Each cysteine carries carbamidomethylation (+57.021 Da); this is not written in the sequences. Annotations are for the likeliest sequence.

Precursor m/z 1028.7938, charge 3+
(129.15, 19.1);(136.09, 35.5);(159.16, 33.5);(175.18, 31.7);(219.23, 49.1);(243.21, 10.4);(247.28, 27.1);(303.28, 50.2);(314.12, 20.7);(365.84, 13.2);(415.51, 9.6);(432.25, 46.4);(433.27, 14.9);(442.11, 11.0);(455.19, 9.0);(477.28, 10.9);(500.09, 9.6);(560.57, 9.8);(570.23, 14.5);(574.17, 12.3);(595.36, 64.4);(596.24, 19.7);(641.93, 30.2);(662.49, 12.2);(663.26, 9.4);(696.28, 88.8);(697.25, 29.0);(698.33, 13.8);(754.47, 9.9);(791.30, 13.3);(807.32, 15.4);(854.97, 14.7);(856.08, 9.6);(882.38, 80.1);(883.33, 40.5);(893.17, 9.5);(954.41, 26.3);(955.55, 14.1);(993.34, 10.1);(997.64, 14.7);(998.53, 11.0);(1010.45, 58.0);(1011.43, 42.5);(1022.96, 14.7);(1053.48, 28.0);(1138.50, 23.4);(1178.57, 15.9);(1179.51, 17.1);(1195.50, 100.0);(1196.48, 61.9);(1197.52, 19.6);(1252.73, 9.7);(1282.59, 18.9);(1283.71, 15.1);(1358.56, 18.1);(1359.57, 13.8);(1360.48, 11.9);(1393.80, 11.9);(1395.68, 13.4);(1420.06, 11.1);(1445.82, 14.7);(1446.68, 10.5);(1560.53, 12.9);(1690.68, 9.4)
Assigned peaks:
136.09,imm Y
159.16,imm W
175.18,y(1)
219.23,a(2)
303.28,y(2)
432.25,y(3)
595.36,y(4)
596.24,y(4) isotope
641.93,b(10)^2
696.28,y(5)
697.25,y(5) isotope
791.30,b(6)
854.97,b(14)-18^2
882.38,y(6)
883.33,y(6) isotope
954.41,b(7)
955.55,b(7) isotope
993.34,y(7)-17
1010.45,y(7)
1011.43,y(7) isotope
1022.96,parent-18^3
1053.48,b(8)
1138.50,y(8)
1178.57,y(9)-17
1195.50,y(9)
1196.48,y(9) isotope
1282.59,b(10)
1283.71,b(10) isotope
1358.56,y(10)
1359.57,y(10) isotope
1395.68,b(11)
1420.06,y(22)^2
1560.53,y(12)
Match: VFWDDKYVNDLEDSYGQQWTYEQR (prob. 99%)
Mods: none | Formula: C140H190N34O46 | Calculated monoisotopic mass: 3083.3573 Da | Precursor mass error: +0.7 ppm | Share of listed intensity explained: 74% | Backbone bonds with an ion: 17 of 23 | Protein: Sodium/potassium-transporting ATPase subunit alpha (atp1a1a.1, Q9DGL6) | Organism: Danio rerio | Order not fixed by the main ion series: V1-F2, W3-K6, N9-D10, D13-S14

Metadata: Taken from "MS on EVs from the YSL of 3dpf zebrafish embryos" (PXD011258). The sample was prepared from Danio rerio. Recorded for this sample: material: extracellular vesicles. Enzyme: trypsin. Instrument: LTQ Orbitrap; fragmentation: HCD. Fragments were measured at unit resolution, so match them within 0.5 m/z.